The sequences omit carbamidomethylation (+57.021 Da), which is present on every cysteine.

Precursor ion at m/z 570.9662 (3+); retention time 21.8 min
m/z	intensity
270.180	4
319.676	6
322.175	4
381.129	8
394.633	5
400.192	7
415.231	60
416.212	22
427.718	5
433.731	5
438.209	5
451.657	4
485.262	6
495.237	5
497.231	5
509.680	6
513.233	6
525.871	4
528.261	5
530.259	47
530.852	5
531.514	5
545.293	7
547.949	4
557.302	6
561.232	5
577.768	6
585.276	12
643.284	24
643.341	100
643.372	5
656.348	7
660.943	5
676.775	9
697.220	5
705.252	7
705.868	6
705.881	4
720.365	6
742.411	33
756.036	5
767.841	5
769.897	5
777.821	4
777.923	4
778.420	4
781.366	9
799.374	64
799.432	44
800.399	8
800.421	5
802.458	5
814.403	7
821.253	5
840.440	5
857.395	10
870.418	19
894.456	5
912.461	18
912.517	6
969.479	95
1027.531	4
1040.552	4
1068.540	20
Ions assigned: 415.231: y(4), 530.259: y(5) +D, 643.341: y(6) +L, 322.175: y(6)^2, 742.411: y(7) +V, 799.432: y(8) +G, 912.517: y(9) +L, 1027.531: y(10) +D, 705.868: y(13)^2 +HFV, 438.209: b(5), 585.276: b(6) +F, 799.374: b(8) +VD, 400.192: b(8)^2, 912.461: b(9) +L, 969.479: b(10) +G, 1068.540: b(11) +V, 513.233: y(5)-NH3, 781.366: b(8)-H2O, 894.456: b(9)-H2O, 1040.552: a(11), 270.180: internal LGV
Interpretation: GVSGHFVDLGVLDPNGK, 0.99
PTMs: none | Formula: C76H119N21O24 | Monoisotopic mass: 1709.8737 Da | Precursor error: +1.8 ppm | Matched intensity: 66% | Backbone bonds with an ion: 10 of 16 | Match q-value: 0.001 | Measured neutral mass: 1709.877 Da | Cleavage: one end was not made by the enzyme

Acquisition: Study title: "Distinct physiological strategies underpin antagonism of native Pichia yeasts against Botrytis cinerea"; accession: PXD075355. Species in the dataset: Pichia kudriavzevii and Pichia kluyveri. The protease here was trypsin. Data acquired on timsTOF Pro.